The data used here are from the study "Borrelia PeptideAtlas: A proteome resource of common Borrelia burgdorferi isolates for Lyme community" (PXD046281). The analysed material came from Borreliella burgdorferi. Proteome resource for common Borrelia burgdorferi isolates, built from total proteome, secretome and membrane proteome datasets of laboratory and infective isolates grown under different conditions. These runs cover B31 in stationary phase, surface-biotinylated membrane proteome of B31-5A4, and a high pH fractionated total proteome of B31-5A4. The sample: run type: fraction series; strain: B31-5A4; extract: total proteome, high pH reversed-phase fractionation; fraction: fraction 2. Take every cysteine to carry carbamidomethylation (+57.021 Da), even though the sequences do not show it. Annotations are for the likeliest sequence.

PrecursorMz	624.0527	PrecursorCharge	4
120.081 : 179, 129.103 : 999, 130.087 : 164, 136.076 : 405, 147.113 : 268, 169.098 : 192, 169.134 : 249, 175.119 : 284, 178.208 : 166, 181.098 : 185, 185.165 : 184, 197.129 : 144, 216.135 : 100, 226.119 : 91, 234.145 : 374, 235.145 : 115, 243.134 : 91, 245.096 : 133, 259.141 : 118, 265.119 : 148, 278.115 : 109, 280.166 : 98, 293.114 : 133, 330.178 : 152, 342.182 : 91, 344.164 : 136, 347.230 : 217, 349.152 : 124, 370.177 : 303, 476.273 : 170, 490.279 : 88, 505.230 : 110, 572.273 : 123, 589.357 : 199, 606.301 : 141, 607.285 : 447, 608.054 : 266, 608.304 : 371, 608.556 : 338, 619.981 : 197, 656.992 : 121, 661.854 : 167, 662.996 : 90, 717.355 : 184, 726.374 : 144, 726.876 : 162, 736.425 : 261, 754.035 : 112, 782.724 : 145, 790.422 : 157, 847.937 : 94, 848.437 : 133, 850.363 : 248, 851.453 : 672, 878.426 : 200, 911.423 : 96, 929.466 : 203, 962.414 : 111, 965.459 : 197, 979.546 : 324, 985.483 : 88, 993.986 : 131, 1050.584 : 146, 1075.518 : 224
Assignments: 147.113 -> y1+ +K; 234.145 -> y2+ +S; 347.230 -> y3+ +L; 476.273 -> y4+ +E; 589.357 -> y5+ +L; 736.425 -> y6+ +F; 851.453 -> y7+ +D; 979.546 -> y8+ +K; 490.279 -> y8++; 1050.584 -> y9+ +A; 661.854 -> y12++ +SNA; 726.374 -> y13++ +E; 790.422 -> y14++ +K; 847.937 -> y15++ +D; 929.466 -> y16++ +Y; 619.981 -> y16+++; 993.986 -> y17++ +E; 662.996 -> y17+++; 1075.518 -> y18++ +Y; 717.355 -> y18+++; 782.724 -> y20+++ +PV; 245.096 -> b2+ +M(+15.99)P; 344.164 -> b3+ +V; 129.103 -> y1-H2O+; 130.087 -> y1-NH3+; 216.135 -> y2-H2O+; 985.483 -> y17-NH3++; 181.098 -> b2-CH4SO+; 280.166 -> b3-CH4SO+; 572.273 -> b5-CH4SO+; 850.363 -> b7-CH4SO+; 608.054 -> precursor-CH4SO++++; 169.134 -> int PV-CO; 197.129 -> int PV; 243.134 -> int LE; 265.119 -> int YE-CO; 293.114 -> int YE; 505.230 -> int DFLE; 120.081 -> imm. F; 136.076 -> imm. Y; 235.145 -> y2+ isotope; 608.304 -> precursor-CH4SO++++ isotope; 608.556 -> precursor-CH4SO++++ 2nd isotope; 726.876 -> y13++ isotope; 848.437 -> y15++ isotope
Assignment: M(+15.99)PVYEYDKESNAAKDFLELSK
Reliability: 0.99
Modifications: oxidation on M1
Formula: C111H169N25O38S
Error: +1.4 ppm
Explained intensity: 75%
Bond coverage: 18 of 20
Neutral mass: 2492.182 Da